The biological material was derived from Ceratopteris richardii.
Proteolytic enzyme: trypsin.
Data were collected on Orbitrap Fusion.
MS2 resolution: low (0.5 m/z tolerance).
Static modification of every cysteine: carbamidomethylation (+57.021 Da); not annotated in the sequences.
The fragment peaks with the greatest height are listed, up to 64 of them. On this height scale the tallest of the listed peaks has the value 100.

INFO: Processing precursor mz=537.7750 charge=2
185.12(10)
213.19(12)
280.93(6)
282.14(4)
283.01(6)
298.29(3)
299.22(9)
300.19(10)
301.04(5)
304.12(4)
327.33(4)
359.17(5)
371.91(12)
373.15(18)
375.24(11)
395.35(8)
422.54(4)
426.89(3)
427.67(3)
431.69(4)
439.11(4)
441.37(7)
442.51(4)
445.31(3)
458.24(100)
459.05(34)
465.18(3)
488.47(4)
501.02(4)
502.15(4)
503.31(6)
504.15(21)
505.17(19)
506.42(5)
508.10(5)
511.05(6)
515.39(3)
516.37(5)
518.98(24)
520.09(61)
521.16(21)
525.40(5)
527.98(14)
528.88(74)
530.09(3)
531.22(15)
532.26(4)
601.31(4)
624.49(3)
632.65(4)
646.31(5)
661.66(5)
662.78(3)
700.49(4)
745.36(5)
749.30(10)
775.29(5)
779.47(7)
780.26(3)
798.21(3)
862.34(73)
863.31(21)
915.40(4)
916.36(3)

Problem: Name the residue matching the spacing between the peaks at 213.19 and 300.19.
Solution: Here the gap is 87.00, a match for serine (S) with its residue mass of 87.03.

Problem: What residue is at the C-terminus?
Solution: Arginine, written R.

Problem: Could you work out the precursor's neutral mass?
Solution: Computed: 1073.535 Da. Method: (m/z − 1.00728) × 2.

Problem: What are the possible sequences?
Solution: {"VLSEDGVAER": "high, 99%"}

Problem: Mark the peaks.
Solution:
mz,ion
185.12,a2
213.19,b2
300.19,b3
304.12,y2
375.24,y3
431.69,y8++
528.88,p-H2O++
531.22,y5
532.26,y5 isotope
601.31,b6
646.31,y6
700.49,b7
775.29,y7
862.34,y8
863.31,y8 isotope

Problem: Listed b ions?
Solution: b2, b3, b6 and b7.

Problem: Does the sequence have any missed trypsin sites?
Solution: The peptide contains none.

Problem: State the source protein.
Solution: non-specific serine/threonine protein kinase (KP509_24G066200, A0A8T2RY73), residues 134 to 143.

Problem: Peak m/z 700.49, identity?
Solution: The peak at m/z 700.49 is the ion b7, which here means the first 7 residues (VLSEDGV), charge 1+.